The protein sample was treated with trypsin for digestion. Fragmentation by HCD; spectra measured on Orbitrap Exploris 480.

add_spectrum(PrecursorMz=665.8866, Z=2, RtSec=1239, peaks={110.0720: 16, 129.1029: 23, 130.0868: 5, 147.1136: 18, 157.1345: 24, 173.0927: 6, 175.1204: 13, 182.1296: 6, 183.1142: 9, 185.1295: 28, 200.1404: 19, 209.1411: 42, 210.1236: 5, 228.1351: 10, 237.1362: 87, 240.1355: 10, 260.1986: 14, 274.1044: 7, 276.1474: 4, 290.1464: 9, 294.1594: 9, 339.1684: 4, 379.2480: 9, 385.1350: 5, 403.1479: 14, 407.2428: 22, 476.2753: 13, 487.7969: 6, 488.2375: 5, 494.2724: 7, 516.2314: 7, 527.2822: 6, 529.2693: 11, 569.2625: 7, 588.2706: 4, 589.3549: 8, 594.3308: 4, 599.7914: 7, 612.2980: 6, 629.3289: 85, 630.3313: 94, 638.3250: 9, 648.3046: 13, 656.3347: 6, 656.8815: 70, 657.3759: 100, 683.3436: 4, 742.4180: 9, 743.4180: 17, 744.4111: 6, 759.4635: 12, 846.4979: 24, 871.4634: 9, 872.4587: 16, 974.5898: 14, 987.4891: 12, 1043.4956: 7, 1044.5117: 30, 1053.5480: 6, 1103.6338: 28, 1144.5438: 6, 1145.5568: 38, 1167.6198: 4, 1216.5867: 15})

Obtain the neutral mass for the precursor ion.
It is 1329.759 Da, since (m/z − 1.00728) × 2 gives that value.

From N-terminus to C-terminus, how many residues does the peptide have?
Residue count: 12.

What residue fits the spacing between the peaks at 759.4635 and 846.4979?
The difference is 87.0344, which corresponds to serine (S), residue mass 87.0320.

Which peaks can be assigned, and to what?
y1 147.1136, y2 260.1986, y4 476.2753, y5 589.3549, y7 759.4635, y8 846.4979, y9 974.5898, y9 2+ 487.7969, y10 1103.6338, b2 228.1351, b6 629.3289, b7 742.4180, y1-H2O 129.1029, y1-NH3 130.0868, b2-H2O 210.1236, b3-H2O 339.1684, b6-NH3 612.2980, b10-H2O 2+ 527.2822, b11-NH3 1167.6198, a2 200.1404, precursor-H2O 2+ 656.8815, precursor-NH3 2+ 657.3759

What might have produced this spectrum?
QVEKSGILSELK (99%)

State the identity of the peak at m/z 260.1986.
m/z: 260.1986 | Ion: y2 | Description: the last 2 residues (LK), charge 1+